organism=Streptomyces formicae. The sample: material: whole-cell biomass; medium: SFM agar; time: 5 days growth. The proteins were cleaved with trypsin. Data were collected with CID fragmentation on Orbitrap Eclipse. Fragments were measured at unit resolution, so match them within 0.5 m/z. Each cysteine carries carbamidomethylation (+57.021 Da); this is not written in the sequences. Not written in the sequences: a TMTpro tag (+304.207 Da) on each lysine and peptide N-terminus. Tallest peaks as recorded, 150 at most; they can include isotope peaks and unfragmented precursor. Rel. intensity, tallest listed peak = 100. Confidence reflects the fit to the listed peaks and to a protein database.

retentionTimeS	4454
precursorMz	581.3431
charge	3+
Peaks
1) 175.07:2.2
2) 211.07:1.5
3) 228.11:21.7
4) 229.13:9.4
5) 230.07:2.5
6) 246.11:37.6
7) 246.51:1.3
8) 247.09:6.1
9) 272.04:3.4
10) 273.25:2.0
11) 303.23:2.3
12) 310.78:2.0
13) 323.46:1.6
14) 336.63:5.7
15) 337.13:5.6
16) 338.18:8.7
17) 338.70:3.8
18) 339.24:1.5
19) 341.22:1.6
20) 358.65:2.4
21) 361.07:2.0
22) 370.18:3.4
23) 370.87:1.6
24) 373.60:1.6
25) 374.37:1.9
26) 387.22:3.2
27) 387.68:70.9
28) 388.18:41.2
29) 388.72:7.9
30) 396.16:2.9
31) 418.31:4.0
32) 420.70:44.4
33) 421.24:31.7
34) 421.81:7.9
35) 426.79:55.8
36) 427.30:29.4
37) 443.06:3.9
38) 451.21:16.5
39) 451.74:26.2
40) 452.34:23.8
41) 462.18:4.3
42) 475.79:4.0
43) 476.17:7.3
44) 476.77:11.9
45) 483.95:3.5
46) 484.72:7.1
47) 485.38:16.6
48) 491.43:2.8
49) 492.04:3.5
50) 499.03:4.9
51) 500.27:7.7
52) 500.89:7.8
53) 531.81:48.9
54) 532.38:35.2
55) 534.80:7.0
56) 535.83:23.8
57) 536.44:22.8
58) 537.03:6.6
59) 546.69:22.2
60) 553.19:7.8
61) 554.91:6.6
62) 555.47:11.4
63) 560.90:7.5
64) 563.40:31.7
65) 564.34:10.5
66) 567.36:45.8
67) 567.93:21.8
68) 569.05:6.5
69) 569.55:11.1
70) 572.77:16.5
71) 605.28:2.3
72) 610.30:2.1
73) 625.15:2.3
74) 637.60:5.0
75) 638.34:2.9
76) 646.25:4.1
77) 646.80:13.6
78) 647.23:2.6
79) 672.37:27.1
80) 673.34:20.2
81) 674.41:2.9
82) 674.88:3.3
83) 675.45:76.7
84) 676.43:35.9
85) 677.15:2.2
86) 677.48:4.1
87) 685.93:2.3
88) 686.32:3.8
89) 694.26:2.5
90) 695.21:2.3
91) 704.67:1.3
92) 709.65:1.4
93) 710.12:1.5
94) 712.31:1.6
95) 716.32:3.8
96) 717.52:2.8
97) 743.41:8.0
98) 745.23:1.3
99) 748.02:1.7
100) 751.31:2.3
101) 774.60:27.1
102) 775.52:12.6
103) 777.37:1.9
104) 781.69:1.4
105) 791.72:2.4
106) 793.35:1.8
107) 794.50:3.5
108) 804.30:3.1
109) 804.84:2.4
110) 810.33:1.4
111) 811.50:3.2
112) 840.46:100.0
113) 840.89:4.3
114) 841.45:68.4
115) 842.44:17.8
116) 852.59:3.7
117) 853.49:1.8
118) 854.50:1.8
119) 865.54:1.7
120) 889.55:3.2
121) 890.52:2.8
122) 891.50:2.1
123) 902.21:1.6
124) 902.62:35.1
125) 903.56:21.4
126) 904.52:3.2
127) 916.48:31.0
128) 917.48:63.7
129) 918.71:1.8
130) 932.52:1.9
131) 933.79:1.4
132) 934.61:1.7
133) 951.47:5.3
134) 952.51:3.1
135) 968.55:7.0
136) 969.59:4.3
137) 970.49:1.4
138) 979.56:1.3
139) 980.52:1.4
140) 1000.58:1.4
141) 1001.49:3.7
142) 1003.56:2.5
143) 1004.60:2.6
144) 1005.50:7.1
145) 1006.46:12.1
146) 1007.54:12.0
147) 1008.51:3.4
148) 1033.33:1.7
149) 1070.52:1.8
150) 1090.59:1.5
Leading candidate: LSGIVQPAPLTADR, 95%
PTMs: only the fixed ones
Elemental formula: C71[13C]7H133N19[15N]2O23
Calculated monoisotopic mass: 1741.0059 Da
Mass error: +0.9 ppm
Matched intensity: 26%
Bonds covered: 8 of 13
Observed mass: 1741.007 Da
Residues the ladder does not order: S2-I4, P9-L10, T11-D13
Peaks accounted for: 840.46 y8, 675.45 b4, 420.70 y8++, 676.43 b4 isotope, 902.62 b6, 672.37 y6, 774.60 b5, 535.83 b8++, 903.56 b6 isotope, 775.52 b5 isotope, 743.41 y7, 968.55 y9, 969.59 y9 isotope, 462.18 y4, 418.31 b1, 175.07 y1